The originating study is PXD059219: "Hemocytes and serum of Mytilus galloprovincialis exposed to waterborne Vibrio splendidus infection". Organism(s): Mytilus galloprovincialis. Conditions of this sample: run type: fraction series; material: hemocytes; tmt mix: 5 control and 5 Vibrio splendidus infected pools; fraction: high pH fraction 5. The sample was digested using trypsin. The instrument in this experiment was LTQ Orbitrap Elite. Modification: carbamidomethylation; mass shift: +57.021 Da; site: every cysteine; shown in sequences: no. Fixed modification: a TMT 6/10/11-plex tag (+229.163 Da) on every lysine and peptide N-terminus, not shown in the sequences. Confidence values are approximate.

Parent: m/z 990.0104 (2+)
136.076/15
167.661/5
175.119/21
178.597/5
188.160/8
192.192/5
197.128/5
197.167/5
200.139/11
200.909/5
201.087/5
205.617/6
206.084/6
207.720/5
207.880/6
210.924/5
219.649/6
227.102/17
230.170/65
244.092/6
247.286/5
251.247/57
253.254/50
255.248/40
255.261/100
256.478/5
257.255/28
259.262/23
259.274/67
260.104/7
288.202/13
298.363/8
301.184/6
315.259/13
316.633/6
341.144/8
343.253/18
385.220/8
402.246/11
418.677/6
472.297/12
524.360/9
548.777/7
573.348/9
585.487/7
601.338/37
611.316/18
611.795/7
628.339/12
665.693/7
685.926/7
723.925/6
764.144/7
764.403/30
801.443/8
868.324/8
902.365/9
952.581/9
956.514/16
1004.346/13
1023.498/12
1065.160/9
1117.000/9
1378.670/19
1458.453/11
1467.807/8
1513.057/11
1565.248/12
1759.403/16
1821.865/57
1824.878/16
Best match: LEEYMQATGVPENLR
Posterior probability: 0.99
Other possibilities: none found
Mods: only the fixed ones | Molecular formula: C83[13C]4H140N21[15N]O28S | Intensity explained: 30% | Backbone bonds with an ion: 9 of 14 | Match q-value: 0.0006 | Protein: Lipocalin/cytosolic fatty-acid binding domain-containing protein (MGAL_10B025853, A0A8B6GHC2) | Protein positions: 15-29 | Observed mass: 1978.006 Da | Order not fixed by the main ion series: M5-Q6, A7-V10, P11-E12
Identified fragments:
| m/z | ion |
|---|---|
| 175.119 | y1+ |
| 288.202 | y2+ |
| 402.246 | y3+ |
| 628.339 | y5+ |
| 956.514 | y9+ |
| 1378.670 | y12+ |
| 343.253 | b1+ |
| 472.297 | b2+ |
| 601.338 | b3+ |
| 764.403 | b4+ |
| 1023.498 | b6+ |
| 385.220 | y3-NH3+ |
| 611.316 | y5-NH3+ |
| 315.259 | a1+ |
| 573.348 | a3+ |
| 341.144 | int(PEN) |
| 136.076 | imm Y |
| 230.170 | cleaved tag |